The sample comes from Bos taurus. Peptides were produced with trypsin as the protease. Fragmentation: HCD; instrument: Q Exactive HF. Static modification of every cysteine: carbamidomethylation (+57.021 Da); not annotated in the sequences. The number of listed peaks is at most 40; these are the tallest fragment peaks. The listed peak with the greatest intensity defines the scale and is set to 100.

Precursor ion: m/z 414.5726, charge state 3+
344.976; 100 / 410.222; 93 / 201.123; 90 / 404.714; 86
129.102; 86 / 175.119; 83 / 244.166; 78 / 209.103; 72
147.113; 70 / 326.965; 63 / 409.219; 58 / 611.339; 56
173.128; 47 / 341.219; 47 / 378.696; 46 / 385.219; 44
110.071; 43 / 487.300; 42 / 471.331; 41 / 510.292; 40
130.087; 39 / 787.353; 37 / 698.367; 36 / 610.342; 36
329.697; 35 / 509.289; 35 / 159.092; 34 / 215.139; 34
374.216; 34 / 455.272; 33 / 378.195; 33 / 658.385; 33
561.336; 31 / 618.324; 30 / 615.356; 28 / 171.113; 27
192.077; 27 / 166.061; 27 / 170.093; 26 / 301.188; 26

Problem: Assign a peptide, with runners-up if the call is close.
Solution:
1. RGLQATQLAQR	0.99

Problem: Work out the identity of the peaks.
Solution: 175.119 is y(1); 374.216 is y(3); 487.300 is y(4); 615.356 is y(5); 455.272 is b(4); 385.219 is y(7)-H2O(2+); 509.289 is b(5)-NH3

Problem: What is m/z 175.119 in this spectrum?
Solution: For m/z 175.119, the assignment is y(1): the last residue (R), charge 1+.

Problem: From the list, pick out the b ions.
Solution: b4.

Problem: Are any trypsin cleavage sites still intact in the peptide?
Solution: 1; cleavage was missed after R1.

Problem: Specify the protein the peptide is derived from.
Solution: Thiosulfate sulfurtransferase like domain containing 1 (TSTD1, F1MW03), residues 105 to 115.